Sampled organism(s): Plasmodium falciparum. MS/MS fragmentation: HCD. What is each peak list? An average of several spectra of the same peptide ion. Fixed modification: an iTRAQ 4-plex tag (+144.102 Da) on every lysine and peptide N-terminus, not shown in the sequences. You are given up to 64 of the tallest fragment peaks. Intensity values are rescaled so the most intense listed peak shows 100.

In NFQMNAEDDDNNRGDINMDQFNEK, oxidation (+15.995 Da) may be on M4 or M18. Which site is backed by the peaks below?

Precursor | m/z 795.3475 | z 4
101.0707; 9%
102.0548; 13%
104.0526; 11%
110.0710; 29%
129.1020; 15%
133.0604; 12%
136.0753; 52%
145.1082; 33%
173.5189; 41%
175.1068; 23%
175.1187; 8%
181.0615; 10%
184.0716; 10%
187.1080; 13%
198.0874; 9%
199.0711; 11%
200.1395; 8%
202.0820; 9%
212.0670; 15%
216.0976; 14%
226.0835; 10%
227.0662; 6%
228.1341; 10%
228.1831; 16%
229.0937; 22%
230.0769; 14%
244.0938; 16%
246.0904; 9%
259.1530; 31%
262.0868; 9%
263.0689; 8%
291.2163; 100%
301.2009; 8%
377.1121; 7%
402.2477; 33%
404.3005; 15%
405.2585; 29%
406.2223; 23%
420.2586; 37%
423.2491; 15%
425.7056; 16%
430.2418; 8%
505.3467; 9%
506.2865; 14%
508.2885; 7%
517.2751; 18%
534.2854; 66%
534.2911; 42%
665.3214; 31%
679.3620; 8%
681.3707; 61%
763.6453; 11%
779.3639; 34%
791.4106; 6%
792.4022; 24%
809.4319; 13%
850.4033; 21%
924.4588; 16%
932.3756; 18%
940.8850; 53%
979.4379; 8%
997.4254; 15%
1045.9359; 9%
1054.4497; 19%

b4 at 665.3214, b5 at 779.3639 and b15++ at 940.8850 can be matched with the modification on M18, but not with it on M4. The site is M18: NFQMNAEDDDNNRGDINM[Oxidation]DQFNEK.

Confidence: 99%
Peak labels: 291.2163 = y1; 420.2586 = y2; 681.3707 = y4; 809.4319 = y5; 924.4588 = y6; 259.1530 = b1; 406.2223 = b2; 534.2854 = b3; 665.3214 = b4; 779.3639 = b5; 850.4033 = b6; 979.4379 = b7; 940.8850 = b15++; 997.4254 = b16++; 1054.4497 = b17++; 402.2477 = y2-H2O; 517.2751 = y3-NH3; 792.4022 = y5-NH3; 932.3756 = b15-NH3++; 1045.9359 = b17-NH3++; 506.2865 = a3; 200.1395 = internal IN-CO; 202.0820 = internal DN-CO; 216.0976 = internal DQ-CO; 228.1341 = internal IN; 229.0937 = internal NN; 230.0769 = internal DN; 244.0938 = internal DQ; 246.0904 = internal MN; 262.0868 = internal NM[Oxidation]; 263.0689 = internal M[Oxidation]D; 377.1121 = internal NM[Oxidation]D; 101.0707 = Imm-Q; 102.0548 = Imm-E; 104.0526 = Imm-M; 145.1082 = cleaved tag